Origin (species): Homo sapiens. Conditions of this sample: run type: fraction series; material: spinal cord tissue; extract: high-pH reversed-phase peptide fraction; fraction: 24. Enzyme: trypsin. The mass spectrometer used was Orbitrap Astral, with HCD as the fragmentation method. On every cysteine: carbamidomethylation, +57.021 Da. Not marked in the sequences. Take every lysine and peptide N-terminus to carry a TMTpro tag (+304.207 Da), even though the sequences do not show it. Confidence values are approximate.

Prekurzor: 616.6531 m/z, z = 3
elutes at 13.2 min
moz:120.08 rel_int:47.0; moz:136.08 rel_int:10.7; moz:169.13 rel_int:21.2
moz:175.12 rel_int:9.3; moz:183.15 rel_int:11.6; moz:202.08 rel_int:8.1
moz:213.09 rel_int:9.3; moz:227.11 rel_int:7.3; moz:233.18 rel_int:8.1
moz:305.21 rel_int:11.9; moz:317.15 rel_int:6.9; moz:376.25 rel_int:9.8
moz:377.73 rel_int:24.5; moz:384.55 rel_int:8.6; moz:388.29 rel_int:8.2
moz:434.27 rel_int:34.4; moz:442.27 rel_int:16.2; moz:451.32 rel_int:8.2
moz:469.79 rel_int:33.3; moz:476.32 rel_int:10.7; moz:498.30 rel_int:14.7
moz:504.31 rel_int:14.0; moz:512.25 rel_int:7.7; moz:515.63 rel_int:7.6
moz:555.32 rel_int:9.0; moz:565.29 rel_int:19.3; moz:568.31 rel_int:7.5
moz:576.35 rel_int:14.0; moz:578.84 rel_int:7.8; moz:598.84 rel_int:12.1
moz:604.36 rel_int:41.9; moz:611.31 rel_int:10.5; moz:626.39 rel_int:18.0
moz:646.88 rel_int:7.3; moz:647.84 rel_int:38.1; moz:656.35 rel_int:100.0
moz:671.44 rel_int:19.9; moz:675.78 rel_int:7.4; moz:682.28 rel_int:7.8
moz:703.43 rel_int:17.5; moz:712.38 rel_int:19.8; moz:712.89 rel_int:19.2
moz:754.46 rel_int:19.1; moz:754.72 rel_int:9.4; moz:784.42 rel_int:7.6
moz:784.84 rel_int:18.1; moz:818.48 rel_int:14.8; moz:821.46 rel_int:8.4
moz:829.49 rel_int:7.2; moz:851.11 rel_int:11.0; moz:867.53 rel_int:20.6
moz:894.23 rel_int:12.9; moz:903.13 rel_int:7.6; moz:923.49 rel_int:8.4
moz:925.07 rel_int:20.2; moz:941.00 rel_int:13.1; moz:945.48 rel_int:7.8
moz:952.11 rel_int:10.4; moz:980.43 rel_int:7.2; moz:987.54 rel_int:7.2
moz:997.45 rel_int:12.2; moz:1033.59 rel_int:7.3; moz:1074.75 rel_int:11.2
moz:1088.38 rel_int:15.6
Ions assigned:
m/z 175.12: y1 +R
m/z 712.38: y5
m/z 376.25: b1 +A
m/z 604.36: b3 +ID
m/z 703.43: b4 +V
m/z 997.45: y8-NH3
m/z 120.08: imm(F)
m/z 136.08: imm(Y)
m/z 305.21: intact tag
Top candidate: AIDVMNGMFLNYR
Match confidence: probable, 90%
Could also be: none found
Modifications: only the fixed ones | Calculated monoisotopic mass: 1846.9395 Da | Precursor mass error: -1.1 ppm | Matched intensity: 18% | Bond coverage: 5 of 12 | Protein: Polyadenylate-binding protein 1-like 2 (PABPC1L2A, Q5JQF8) | Protein's organism: Homo sapiens | Order taken from the database: I2-D3, M5-M8, F9-Y12